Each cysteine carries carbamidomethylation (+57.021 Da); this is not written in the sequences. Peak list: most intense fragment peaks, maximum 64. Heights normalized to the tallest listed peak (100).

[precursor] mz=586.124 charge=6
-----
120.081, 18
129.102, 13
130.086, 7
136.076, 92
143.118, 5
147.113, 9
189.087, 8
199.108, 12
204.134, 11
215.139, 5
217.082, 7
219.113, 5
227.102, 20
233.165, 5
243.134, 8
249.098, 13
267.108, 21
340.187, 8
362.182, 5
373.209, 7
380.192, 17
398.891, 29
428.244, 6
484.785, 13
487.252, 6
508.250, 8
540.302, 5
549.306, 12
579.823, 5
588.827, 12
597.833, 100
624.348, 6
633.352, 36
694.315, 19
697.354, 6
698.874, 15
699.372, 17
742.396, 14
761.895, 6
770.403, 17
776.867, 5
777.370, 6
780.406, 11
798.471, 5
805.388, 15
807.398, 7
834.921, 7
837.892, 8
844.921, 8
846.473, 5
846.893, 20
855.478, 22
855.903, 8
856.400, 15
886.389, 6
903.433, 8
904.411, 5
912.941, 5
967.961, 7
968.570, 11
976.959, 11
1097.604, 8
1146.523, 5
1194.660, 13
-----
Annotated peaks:
147.113 → y1
204.134 → y2
742.396 → y7
855.478 → y8
428.244 → y8++
968.570 → y9
484.785 → y9++
1097.604 → y10
549.306 → y10++
1194.660 → y11
597.833 → y11++
398.891 → y11+++
633.352 → y12++
698.874 → y13++
780.406 → y14++
844.921 → y15++
267.108 → b2
380.192 → b3
508.250 → b4
694.315 → b6
807.398 → b7
776.867 → b13++
855.903 → b15++
976.959 → b17++
129.102 → y1-H2O
130.086 → y1-NH3
540.302 → y10-H2O++
588.827 → y11-H2O++
624.348 → y12-H2O++
249.098 → b2-H2O
362.182 → b3-H2O
846.893 → b15-H2O++
903.433 → b16-H2O++
967.961 → b17-H2O++
199.108 → internal-PE-CO
215.139 → internal-TI
227.102 → internal-PE
243.134 → internal-IE
340.187 → internal-PEI
120.081 → imm. F
136.076 → imm. Y
699.372 → y13++ 13C
777.370 → b13++ 13C
856.400 → b15++ 13C
Hits:
1. EHIQEGIVTHTFCGTIEYMAPEILTRSGHGK | 0.99
Modified residues: only the fixed ones
Chemical formula: C153H239N43O48S2
Calculated monoisotopic mass: 3510.7024 Da
Backbone bonds with an ion: 18 of 30
Neutral mass: 3510.700 Da

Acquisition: Taxonomy: Trichoplusia ni. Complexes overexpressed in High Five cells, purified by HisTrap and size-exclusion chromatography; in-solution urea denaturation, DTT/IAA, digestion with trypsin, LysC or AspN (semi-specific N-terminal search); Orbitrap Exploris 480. Recorded for this sample: strain: High Five cells; material: purified recombinant human UBR4/KCMF1/CALM1 complex with copurified insect proteins; extract: HisTrap affinity and size-exclusion purification. The peptides result from digestion with trypsin. Mass spectrometer Orbitrap Exploris 480, fragmentation HCD.